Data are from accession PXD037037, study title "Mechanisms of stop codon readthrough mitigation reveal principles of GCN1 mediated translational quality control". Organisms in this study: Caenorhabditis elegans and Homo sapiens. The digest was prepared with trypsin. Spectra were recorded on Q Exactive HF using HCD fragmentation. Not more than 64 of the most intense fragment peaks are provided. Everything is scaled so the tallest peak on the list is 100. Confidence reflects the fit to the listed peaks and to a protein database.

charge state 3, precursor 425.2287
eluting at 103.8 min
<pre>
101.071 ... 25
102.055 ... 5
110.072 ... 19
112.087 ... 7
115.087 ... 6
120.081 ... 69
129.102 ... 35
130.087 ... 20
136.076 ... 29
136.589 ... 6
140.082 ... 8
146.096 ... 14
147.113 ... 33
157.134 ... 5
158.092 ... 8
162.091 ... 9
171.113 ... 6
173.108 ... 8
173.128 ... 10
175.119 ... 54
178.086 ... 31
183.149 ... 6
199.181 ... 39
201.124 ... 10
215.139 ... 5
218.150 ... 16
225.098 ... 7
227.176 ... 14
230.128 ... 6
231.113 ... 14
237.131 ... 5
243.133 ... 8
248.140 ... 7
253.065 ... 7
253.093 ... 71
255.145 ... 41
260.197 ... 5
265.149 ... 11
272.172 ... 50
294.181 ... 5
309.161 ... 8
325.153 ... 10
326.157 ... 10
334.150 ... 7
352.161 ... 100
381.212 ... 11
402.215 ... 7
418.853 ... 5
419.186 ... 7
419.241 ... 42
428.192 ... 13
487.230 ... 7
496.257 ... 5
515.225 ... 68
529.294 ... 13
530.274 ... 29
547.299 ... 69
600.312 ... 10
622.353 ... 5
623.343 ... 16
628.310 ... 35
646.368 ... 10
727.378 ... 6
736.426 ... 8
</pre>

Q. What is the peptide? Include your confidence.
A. DHVYLVQFPR
P(correct): 99%
Lower-ranked matches: -

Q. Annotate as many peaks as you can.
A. y1 (175.119) | y2 (272.172) | y2++ (136.589) | y3 (419.241) | y4 (547.299) | y5 (646.368) | b2 (253.093) | b3 (352.161) | b4 (515.225) | b5 (628.310) | b6 (727.378) | y1-NH3 (158.092) | y2-NH3 (255.145) | y3-NH3 (402.215) | y4-NH3 (530.274) | b3-H2O (334.150) | a2 (225.098) | a4 (487.230) | a5 (600.312) | immonium Q (101.071) | immonium H (110.072) | immonium R-NH3 (112.087) | immonium F (120.081) | immonium Y (136.076)

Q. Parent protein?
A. GST N-terminal domain-containing protein (faxc-1, Q9NA74, Caenorhabditis elegans), residues 14 to 23.

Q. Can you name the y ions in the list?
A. y1, y2, y3, y4 and y5.

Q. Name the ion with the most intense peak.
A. m/z 352.161 represents b3, namely the first 3 residues (DHV), charge 1+.

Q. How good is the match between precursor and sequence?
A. The m/z calculates to 425.2278, so the error is +2.2 ppm.